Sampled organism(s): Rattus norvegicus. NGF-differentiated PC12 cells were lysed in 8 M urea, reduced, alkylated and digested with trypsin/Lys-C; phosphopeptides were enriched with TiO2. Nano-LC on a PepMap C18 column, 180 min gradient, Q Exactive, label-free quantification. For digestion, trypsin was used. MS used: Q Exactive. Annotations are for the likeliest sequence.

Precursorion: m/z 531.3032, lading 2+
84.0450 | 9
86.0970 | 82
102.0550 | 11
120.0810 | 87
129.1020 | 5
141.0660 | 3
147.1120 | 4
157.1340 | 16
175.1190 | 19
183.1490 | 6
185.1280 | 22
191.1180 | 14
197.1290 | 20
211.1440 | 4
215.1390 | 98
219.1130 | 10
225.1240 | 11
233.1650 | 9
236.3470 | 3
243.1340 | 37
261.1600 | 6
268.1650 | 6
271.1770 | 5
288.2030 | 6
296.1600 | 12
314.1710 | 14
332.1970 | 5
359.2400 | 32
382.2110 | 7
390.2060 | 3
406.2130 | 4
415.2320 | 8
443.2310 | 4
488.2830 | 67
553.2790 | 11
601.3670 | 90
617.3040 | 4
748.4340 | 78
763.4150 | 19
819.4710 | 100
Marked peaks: 175.12 (y1 +R), 288.20 (y2 +L), 359.24 (y3 +A), 488.28 (y4 +E), 601.37 (y5 +L), 748.43 (y6 +F), 819.47 (y7 +A), 243.13 (b2 +EL), 314.17 (b3 +A), 271.18 (y2-NH3), 225.12 (b2-H2O), 296.16 (b3-H2O), 443.23 (b4-H2O), 102.06 (a1), 215.14 (a2), 157.13 (internal LA-CO), 185.13 (internal LA), 191.12 (internal AF-CO), 219.11 (internal AF), 233.17 (internal FL-CO), 261.16 (internal FL), 332.20 (internal LAF), 84.05 (immonium E-H2O), 86.10 (immonium L/I), 120.08 (immonium F)
Peptide: ELAFLEALR (high, 99%)
Calculated monoisotopic mass: 1060.5917 Da
Error: +0.1 ppm
Organism: Rattus norvegicus
Precursor neutral mass: 1060.592 Da